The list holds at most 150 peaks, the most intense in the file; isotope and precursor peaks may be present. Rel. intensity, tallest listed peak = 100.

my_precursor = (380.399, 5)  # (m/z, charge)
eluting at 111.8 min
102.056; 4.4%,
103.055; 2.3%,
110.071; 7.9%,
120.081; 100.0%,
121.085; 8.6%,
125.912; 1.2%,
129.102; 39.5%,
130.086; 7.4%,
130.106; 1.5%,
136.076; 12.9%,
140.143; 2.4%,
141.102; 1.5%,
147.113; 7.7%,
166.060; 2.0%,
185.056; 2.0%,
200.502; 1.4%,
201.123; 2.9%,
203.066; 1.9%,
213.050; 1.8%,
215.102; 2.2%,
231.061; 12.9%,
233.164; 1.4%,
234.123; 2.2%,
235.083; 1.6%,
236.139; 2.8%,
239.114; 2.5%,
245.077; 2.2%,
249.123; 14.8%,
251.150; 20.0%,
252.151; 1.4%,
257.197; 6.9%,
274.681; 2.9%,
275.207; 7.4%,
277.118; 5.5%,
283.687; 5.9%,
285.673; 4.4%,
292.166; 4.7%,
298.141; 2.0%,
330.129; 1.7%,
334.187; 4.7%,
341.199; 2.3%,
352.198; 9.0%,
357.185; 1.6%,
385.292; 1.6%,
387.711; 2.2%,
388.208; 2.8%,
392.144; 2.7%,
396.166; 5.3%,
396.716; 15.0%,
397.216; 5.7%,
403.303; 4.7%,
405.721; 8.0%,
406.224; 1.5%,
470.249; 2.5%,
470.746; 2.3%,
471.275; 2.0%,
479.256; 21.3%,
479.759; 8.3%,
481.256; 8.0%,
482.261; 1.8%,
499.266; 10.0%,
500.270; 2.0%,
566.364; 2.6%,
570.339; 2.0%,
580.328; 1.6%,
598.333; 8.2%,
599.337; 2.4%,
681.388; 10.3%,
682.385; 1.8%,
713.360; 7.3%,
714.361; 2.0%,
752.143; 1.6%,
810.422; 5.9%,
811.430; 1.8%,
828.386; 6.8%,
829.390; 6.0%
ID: LHTFVDDLFEDYKKK, high, 99%
PTMs: none | Calculated monoisotopic mass: 1896.9622 Da | Explained intensity: 89% | Bonds covered: 13 of 14 | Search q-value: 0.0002 | Measured neutral mass: 1896.959 Da | Order taken from the database: L1-H2
Explained peaks: y1 at 147.11 | y2 at 275.21 | y3 at 403.30 | y4 at 566.36 | y4²⁺ at 283.69 | y5 at 681.39 | y5²⁺ at 341.20 | y6²⁺ at 405.72 | y7²⁺ at 479.26 | b2 at 251.15 | b3 at 352.20 | b4 at 499.27 | b5 at 598.33 | b6 at 713.36 | b6²⁺ at 357.19 | b7 at 828.39 | y1-H2O at 129.10 | y1-NH3 at 130.09 | y2-H2O at 257.20 | y3-H2O at 385.29 | y6-H2O²⁺ at 396.72 | y7-H2O²⁺ at 470.25 | b3-H2O at 334.19 | b4-H2O at 481.26 | b5-H2O at 580.33 | a5 at 570.34 | DD-CO internal at 203.07 | VD internal at 215.10 | DD internal at 231.06 | HT internal at 239.11 | ED internal at 245.08 | TF internal at 249.12 | FE internal at 277.12 | YK internal at 292.17 | VDD internal at 330.13 | FED internal at 392.14 | Imm-E at 102.06 | Imm-H at 110.07 | Imm-F at 120.08 | Imm-Y at 136.08 | Imm-F M+1 at 121.09 | y1-H2O M+1 at 130.11 | b2 M+1 at 252.15 | y6-H2O²⁺ M+1 at 397.22 | y6²⁺ M+1 at 406.22 | y7-H2O²⁺ M+1 at 470.75 | y7²⁺ M+1 at 479.76 | b4-H2O M+1 at 482.26 | b4 M+1 at 500.27 | b5 M+1 at 599.34 | y5 M+1 at 682.39 | b6 M+1 at 714.36 | b7 M+1 at 829.39

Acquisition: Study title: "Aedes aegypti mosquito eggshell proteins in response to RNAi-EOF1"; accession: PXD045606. Sample organism: Aedes aegypti aegypti. Proteolytic enzyme: trypsin. The instrument was Q Exactive Plus.